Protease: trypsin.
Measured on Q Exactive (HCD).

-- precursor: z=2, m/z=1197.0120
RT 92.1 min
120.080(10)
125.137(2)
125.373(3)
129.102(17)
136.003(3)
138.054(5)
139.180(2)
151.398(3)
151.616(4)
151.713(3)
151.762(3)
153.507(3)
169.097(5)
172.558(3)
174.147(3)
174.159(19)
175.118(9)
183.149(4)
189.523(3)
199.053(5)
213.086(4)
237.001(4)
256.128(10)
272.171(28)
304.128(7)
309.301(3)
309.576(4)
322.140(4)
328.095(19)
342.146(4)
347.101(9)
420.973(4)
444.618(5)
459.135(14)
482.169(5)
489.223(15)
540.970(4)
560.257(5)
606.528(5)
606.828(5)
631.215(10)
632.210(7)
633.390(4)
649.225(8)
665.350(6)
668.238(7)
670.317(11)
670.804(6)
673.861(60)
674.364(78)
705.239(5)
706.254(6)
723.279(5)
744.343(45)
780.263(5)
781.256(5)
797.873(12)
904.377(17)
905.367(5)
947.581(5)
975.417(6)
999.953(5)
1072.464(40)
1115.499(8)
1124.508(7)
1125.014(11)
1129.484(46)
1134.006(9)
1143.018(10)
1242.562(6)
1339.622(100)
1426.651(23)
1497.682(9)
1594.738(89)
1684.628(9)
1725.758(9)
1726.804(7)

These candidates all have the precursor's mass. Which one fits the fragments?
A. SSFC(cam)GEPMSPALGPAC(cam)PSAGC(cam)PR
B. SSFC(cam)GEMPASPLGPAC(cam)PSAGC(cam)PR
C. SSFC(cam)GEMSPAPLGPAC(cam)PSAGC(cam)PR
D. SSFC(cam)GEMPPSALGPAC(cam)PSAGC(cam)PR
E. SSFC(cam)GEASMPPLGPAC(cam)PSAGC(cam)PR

Answer: B
A count of matched b and y ions gives 15 for A, 20 for B, 18 for C, 17 for D and 16 for E.

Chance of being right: 99%
Assigned peaks:
Imm-F	120.080
internal PA	169.097
y1	175.118
internal PAS	256.128
y2	272.171
b3-H2O	304.128
b3	322.140
internal C(cam)GE	347.101
b4	482.169
y4	489.223
y5	560.257
b6	668.238
y13 2+	670.317
y7	744.343
b7-H2O	781.256
y16 2+	797.873
y8	904.377
y9	975.417
y10	1072.464
y11	1129.484
y12	1242.562
y13	1339.622
y14	1426.651
y15	1497.682
y16	1594.738
y17	1725.758